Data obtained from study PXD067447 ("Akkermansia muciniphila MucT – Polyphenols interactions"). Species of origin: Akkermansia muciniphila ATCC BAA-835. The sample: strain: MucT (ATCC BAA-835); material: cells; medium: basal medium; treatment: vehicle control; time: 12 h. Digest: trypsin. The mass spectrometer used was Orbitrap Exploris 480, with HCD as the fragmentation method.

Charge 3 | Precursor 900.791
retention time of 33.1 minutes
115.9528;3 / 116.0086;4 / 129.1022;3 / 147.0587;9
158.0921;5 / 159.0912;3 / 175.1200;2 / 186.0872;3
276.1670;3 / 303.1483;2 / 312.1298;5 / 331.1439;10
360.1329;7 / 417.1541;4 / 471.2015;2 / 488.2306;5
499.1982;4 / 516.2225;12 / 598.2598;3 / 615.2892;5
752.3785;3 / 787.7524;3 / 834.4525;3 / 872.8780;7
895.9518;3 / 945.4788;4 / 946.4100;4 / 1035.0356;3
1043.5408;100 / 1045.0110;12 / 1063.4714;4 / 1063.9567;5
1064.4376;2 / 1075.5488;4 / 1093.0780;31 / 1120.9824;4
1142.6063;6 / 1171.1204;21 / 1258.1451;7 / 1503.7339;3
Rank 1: NAC(pam)GVVPVVMRPPGGYTNAGVASWAR [possible, 40%]; alternatively none of these [possible, 60%]
Marked peaks: 175.1200: y1+ +R; 1503.7339: y15+; 752.3785: y15++; 895.9518: y17++ +MR; 945.4788: y18++ +V; 1043.5408: y20++ +PV; 1093.0780: y21++ +V; 1142.6063: y22++ +V; 1171.1204: y23++ +G; 1258.1451: y24++ +C(pam); 186.0872: b2+ +NA; 360.1329: b3+ +C(pam); 417.1541: b4+ +G; 516.2225: b5+ +V; 615.2892: b6+ +V; 1035.0356: y20-NH3++; 499.1982: b5-NH3+; 598.2598: b6-NH3+; 158.0921: a2+; 488.2306: a5+; 331.1439: internal-C(pam)GV; 159.0912: W immonium